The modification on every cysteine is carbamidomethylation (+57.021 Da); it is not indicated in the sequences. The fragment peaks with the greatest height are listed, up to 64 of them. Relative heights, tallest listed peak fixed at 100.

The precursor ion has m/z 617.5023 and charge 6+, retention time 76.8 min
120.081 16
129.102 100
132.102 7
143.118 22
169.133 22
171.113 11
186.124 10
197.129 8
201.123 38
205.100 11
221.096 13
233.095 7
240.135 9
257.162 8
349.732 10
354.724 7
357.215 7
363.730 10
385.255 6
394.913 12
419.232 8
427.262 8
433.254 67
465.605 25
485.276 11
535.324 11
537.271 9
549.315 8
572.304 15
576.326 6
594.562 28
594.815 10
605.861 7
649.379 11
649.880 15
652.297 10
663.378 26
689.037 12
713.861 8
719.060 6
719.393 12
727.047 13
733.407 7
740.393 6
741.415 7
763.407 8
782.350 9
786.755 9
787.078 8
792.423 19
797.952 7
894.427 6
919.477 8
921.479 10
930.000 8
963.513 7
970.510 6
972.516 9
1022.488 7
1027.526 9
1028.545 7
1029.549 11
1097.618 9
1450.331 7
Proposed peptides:
* DLKQKIADKEGVPVDQQRLIFAGKQLEDSKTMA | 90%
Mods: none; Theoretical neutral mass: 3698.9665 Da; Cleavages seen: 10 of 32; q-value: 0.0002
Marked peaks:
mz,ion
120.081,imm(F)
201.123,a2
221.096,y2
257.162,int(AGK)
354.724,b6-H2O++
357.215,b3
363.730,b6++
385.255,int(KQK)
485.276,b4
537.271,y5
576.326,b10-H2O++
652.297,y6
663.378,b12++
727.047,y19+++
792.423,y21+++
894.427,y8
1022.488,y9

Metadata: The digest was prepared with Asp-N. Spectra were acquired by HCD fragmentation; the instrument was Orbitrap Exploris 480.